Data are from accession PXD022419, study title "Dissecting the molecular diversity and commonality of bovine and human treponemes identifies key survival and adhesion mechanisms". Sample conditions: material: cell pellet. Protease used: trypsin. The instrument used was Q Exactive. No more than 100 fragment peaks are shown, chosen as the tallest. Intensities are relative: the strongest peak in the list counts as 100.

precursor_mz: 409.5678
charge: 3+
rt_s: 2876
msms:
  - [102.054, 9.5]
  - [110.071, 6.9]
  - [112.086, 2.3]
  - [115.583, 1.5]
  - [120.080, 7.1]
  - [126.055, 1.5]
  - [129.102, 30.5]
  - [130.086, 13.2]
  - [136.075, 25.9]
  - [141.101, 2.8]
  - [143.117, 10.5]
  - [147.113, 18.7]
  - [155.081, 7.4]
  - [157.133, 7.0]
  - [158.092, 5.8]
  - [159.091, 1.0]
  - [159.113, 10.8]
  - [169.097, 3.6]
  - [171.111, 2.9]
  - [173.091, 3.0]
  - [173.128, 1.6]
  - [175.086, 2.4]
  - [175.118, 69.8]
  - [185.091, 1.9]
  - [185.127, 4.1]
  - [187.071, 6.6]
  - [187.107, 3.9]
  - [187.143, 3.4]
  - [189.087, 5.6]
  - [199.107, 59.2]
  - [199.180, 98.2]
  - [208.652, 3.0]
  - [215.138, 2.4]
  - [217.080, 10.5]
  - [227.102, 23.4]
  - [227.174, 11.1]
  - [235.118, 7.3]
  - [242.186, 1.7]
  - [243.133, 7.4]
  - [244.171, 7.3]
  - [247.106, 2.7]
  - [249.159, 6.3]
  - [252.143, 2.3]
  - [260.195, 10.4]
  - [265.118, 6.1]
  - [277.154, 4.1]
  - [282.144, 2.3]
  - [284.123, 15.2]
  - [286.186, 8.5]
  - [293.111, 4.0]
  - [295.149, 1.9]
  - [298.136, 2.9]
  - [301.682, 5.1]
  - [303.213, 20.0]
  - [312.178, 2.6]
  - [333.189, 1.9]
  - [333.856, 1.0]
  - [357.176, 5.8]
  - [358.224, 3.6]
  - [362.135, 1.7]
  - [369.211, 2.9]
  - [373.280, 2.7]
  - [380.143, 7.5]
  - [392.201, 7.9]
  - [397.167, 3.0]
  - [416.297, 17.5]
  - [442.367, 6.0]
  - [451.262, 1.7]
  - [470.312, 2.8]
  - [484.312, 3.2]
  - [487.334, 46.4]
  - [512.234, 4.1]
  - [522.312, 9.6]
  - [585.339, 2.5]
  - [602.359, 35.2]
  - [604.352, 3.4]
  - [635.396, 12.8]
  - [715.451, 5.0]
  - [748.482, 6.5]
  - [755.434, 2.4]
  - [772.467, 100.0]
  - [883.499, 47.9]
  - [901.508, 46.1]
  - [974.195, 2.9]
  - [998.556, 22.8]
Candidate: VSEYLLIPHR
Confidence: secure, 99%
Monoisotopic mass: 1225.6819 Da
Precursor error: -0.3 ppm
Explained intensity: 18%
Source protein: Phospho-N-acetylmuramoyl-pentapeptide-transferase (HMPREF9195_01673, A0AA87NLH9)
Location: 212-221
Neutral mass: 1225.682 Da
Matched peaks: imm. E (102.05) | imm. H (110.07) | imm. R-NH3 (112.09) | imm. Y (136.08) | y(1)-NH3 (158.09) | a(2) (159.11) | b(2)-H2O (169.10) | y(1) (175.12) | b(2) (187.11) | y(2)-NH3 (295.15) | b(3)-H2O (298.14) | y(2) (312.18) | y(3)-NH3 (392.20) | y(4) (522.31) | y(5) (635.40) | y(6) (748.48)
Likely also present: LIPEGLDALKR/3 at m/z 408.91, with b(2) (227.17) | y(2) (303.21) | y(3) (416.30) | y(4) (487.33) | y(5) (602.36) | y(7) (772.47) | y(8) (901.51) | y(9) (998.56)